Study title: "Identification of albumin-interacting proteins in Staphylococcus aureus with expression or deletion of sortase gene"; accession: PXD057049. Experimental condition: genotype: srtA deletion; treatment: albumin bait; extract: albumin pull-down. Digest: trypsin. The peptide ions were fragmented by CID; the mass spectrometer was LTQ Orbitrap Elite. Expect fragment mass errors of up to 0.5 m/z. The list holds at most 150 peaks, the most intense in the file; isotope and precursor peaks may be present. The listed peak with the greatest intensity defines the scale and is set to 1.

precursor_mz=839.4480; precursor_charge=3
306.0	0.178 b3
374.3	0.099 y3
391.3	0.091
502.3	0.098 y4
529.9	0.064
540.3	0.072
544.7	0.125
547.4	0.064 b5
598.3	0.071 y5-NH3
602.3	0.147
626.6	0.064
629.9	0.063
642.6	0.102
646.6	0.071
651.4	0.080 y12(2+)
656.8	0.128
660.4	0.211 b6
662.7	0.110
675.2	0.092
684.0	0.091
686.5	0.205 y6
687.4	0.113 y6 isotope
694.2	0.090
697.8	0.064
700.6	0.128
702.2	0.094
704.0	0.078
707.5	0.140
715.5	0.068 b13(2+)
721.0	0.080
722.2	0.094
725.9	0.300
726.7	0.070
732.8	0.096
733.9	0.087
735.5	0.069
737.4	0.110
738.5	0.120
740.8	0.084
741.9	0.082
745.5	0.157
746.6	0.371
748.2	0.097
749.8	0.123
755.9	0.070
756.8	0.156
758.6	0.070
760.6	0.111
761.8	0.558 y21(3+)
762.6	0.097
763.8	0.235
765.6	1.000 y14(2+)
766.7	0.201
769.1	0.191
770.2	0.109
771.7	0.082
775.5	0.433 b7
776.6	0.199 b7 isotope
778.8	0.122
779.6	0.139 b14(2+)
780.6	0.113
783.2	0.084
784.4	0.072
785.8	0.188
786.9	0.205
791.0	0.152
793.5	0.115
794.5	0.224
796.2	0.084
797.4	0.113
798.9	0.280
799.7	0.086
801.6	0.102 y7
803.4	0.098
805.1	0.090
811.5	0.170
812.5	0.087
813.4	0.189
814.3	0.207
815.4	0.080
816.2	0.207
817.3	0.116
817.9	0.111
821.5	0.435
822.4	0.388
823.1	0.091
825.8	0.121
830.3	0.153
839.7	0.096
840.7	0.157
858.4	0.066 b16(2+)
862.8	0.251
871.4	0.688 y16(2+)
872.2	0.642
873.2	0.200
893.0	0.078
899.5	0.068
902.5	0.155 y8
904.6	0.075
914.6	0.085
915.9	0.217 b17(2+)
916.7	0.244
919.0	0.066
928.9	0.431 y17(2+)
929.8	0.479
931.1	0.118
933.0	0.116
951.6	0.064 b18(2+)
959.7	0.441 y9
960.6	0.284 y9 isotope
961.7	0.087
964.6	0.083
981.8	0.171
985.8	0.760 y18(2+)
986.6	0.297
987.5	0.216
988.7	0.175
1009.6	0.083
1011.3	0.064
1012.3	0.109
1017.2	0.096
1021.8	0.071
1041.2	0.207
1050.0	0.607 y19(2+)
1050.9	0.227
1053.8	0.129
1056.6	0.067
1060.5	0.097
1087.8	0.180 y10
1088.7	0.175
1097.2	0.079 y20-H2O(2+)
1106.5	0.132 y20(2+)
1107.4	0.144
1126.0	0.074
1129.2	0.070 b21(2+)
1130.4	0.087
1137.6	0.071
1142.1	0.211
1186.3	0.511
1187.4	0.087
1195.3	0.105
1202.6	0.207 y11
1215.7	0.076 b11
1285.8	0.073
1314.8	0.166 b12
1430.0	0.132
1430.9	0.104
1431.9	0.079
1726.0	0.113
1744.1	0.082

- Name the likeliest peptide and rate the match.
  AYAIKIDPDVEVDKGTDALQNLK (prob. 99%)

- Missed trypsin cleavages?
  2, after K5 and K14.

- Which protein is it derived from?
  Lipid II:glycine glycyltransferase (femX, P0C1Q0), residues 102 to 124; it is shared, with other genes numbering 2.

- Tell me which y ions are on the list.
  y3, y4, y6, y7, y8, y9, y10, y11, y12, y14, y16, y17, y18, y19, y20 and y21.

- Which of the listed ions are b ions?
  b3, b5, b6, b7, b11, b12, b13, b14, b16, b17, b18 and b21.